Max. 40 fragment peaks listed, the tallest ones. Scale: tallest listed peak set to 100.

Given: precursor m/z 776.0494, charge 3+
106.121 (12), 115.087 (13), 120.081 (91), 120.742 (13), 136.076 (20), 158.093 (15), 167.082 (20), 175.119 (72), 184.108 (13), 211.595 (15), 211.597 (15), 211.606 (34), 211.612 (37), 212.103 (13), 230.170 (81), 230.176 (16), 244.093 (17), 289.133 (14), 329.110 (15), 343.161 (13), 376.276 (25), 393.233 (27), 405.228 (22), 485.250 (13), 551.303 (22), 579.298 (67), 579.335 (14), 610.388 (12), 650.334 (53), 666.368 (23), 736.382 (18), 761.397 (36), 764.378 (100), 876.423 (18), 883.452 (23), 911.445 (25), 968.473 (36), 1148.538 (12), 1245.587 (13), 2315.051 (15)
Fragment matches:
| m/z | ion |
|---|---|
| 175.119 | y1 +R |
| 405.228 | y3 +VM |
| 761.397 | y6 +LNE |
| 876.423 | y7 +D |
| 1148.538 | y10 +NGT |
| 1245.587 | y11 +P |
| 393.233 | b1 +(tmt)-Y |
| 579.298 | b3 +GE |
| 650.334 | b4 +A |
| 764.378 | b5 +N |
| 911.445 | b6 +F |
| 968.473 | b7 +G |
| 158.093 | y1-17 |
| 289.133 | y2-17 |
| 551.303 | a3 |
| 736.382 | a5 |
| 883.452 | a6 |
| 184.108 | PN-28 internal |
| 212.103 | PN internal |
| 244.093 | NE internal |
| 343.161 | DLN internal |
| 120.081 | immonium F |
| 136.076 | immonium Y |
| 230.170 | whole tag |
Sequences that fit:
#1 (tmt)-YGEANFGLPNGTDLNEVMR: 99%
Mods: a TMT 6/10/11-plex tag on the N-terminus | Elemental formula: C98[13C]4H157N26[15N]O33S | Intensity explained: 74% | Backbone bonds with an ion: 12 of 18 | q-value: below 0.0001 | Species: Drosophila melanogaster | Neutral mass: 2325.126 Da | Order taken from the database: G2-E3, N10-T12, L14-E16, V17-M18

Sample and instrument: Sample source (organism): Drosophila melanogaster. Sample conditions: material: whole embryos; time: 3-5 h after egg laying (post-MZT); extract: iPOND streptavidin pull-down of EdU-labelled nascent chromatin; multiplexed conditions: EdU pulse and thymidine chase replicates. enzyme=trypsin. Fragmentation | HCD.